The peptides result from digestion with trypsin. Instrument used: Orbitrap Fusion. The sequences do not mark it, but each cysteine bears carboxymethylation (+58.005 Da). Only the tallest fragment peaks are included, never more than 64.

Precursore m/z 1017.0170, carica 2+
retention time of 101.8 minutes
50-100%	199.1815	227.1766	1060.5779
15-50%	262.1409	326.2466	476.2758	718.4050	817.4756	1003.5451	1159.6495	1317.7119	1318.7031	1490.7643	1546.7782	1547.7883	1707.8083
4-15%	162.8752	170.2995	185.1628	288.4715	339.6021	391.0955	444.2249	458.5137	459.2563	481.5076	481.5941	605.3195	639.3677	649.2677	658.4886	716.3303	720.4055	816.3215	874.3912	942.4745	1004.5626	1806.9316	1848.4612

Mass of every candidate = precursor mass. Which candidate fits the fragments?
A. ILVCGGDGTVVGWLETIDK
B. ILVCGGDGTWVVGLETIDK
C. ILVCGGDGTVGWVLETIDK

It is C, ILVCGGDGTVGWVLETIDK.

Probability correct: 0.99
Assignments:
y2	262.1409
y4	476.2758
y5	605.3195
y6	718.4050
y7	817.4756
y8	1003.5451
y9	1060.5779
y10	1159.6495
y12	1317.7119
y15	1546.7782
y16	1707.8083
b2	227.1766
b3	326.2466
b7	716.3303
b9	874.3912
y4-NH3	459.2563
a2	199.1815
internal CGGD	391.0955
internal TVGW	444.2249
y15 isotope	1547.7883